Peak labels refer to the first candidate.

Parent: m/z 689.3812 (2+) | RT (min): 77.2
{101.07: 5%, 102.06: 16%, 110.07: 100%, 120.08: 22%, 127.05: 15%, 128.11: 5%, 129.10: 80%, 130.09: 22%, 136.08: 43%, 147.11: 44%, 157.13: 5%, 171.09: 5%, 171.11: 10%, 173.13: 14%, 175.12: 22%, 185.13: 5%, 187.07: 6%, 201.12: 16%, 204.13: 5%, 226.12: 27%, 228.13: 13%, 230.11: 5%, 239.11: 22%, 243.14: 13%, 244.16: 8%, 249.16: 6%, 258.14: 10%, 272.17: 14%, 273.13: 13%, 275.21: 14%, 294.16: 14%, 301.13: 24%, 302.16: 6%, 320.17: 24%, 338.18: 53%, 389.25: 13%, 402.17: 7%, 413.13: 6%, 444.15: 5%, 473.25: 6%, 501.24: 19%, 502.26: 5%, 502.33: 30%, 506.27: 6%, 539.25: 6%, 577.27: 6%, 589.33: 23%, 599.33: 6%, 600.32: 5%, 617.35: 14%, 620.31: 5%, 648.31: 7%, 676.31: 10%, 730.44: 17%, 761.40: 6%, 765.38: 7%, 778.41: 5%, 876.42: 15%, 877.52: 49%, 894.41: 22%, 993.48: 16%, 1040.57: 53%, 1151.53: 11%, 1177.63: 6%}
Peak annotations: 110.07 = immonium H, 120.08 = immonium F, 129.10 = y1-H2O+, 130.09 = y1-NH3+, 136.08 = immonium Y, 147.11 = y1+, 173.13 = a2+, 201.12 = b2+, 228.13 = int LN, 239.11 = int TH, 243.14 = int NK, 273.13 = int HY-CO, 275.21 = y2+, 301.13 = int HY, 320.17 = b3-H2O+, 338.18 = b3+, 389.25 = y3+, 402.17 = int THY, 473.25 = a4+, 501.24 = b4+, 502.33 = y4+, 539.25 = int YFID, 589.33 = y9++, 617.35 = y5+, 620.31 = a5+, 648.31 = b5+, 730.44 = y6+, 761.40 = b6+, 876.42 = b7+, 877.52 = y7+, 1040.57 = y8+, 1177.63 = y9+
Sequence: VTHYFIDLNKK, probability 99%
Modifications: none; Chemical formula: C65H100N16O17; Theoretical neutral mass: 1376.7452 Da; Intensity explained: 73%; Bonds covered: 9 of 10; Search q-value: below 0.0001; From protein: Phytanoyl-CoA hydroxylase-interacting protein (Phyhip, Q8K0S0); Protein positions: 34-44; Organism: Mus musculus; Measured neutral mass: 1376.748 Da

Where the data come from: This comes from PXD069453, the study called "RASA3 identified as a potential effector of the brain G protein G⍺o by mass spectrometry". Biological source: Mus musculus. Conditions of this sample: material: whole brain lysate immunoprecipitate; treatment: anti-Gαo IP, GDP; dose: 100 µM nucleotide; extract: gel plug in-gel tryptic digest. Proteins were proteolysed with trypsin. Data were collected on Q Exactive Plus.